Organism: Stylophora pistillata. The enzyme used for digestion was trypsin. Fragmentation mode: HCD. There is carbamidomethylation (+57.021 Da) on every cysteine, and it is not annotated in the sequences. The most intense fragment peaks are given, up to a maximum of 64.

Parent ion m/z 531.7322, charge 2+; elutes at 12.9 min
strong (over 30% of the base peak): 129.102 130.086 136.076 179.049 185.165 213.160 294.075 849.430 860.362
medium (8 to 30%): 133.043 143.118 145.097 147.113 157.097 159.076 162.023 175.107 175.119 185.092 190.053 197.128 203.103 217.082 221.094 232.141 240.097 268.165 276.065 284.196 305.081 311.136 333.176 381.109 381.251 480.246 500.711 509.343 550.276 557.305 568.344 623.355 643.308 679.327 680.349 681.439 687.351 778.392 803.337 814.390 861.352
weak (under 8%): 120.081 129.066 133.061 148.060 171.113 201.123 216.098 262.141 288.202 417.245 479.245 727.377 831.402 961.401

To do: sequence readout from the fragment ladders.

The uncharged mass of the precursor at m/z 531.7322 (2+) is 1061.450 Da.

Start at 19.018 (water plus a proton) and follow the y series from the C-terminus:
y1 147.113: +128.095 = K
y2 262.141: +115.028 = D
y3 333.176: +71.035 = A
y4 480.246: +147.070 = F
y5 643.308: +163.062 = Y
y6 803.337: +160.029 = C(+57.02)
y7 860.362: +57.025 = G
y8 961.401: +101.039 = T
Delta mass, final y ion to intact peptide (MH+): 101.06 = T

Assigned peptide TTGCYFADK, theoretical mass 1061.449 Da.

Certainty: secure
Fragment annotation:
129.102 → y(1)-H2O
860.362 → y(7)
130.086 → y(1)-NH3
136.076 → Y immonium
147.113 → y(1)
133.043 → C(cam) immonium
175.107 → a(2)
203.103 → b(2)
643.308 → y(5)
480.246 → y(4)
333.176 → y(3)
803.337 → y(6)
185.092 → b(2)-H2O
961.401 → y(8)
120.081 → F immonium
262.141 → y(2)